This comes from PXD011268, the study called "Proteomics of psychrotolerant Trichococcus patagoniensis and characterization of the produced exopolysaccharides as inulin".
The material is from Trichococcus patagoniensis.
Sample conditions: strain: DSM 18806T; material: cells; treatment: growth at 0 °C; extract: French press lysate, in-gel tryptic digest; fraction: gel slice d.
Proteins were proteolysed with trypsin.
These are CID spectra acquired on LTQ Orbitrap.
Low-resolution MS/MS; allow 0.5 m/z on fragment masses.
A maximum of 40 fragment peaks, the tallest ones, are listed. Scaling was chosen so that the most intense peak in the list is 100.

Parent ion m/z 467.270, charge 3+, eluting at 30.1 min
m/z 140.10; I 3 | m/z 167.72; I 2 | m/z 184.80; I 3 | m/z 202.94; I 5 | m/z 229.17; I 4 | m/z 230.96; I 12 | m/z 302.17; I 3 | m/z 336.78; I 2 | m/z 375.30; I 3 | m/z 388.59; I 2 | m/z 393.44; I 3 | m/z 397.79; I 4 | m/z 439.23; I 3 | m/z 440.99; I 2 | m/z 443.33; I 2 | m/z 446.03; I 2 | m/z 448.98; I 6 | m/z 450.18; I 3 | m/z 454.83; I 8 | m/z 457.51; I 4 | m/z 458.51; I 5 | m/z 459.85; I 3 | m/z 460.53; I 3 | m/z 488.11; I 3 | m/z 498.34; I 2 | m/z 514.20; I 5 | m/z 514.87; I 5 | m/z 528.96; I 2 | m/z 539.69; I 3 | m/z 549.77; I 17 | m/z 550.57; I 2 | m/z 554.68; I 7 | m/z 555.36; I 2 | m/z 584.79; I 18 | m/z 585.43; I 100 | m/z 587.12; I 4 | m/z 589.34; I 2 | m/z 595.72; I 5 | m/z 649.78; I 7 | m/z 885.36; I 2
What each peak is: y4 488.11 | y8 885.36 | y8(2+) 443.33 | y10(2+) +AA 514.20 | y11(2+) +A 549.77 | y12(2+) +A 585.43 | y13(2+) +E 649.78 | b2 +TE 230.96 | b3 +A 302.17 | a2 202.94
Possible peptides:
#1 TEAAAAVGKLIAER | near certain, 99%
Modified residues: none
Cleavages seen: 6 of 13
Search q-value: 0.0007
Observed mass: 1398.788 Da
Residues the ladder does not order: V7-L10, I11-R14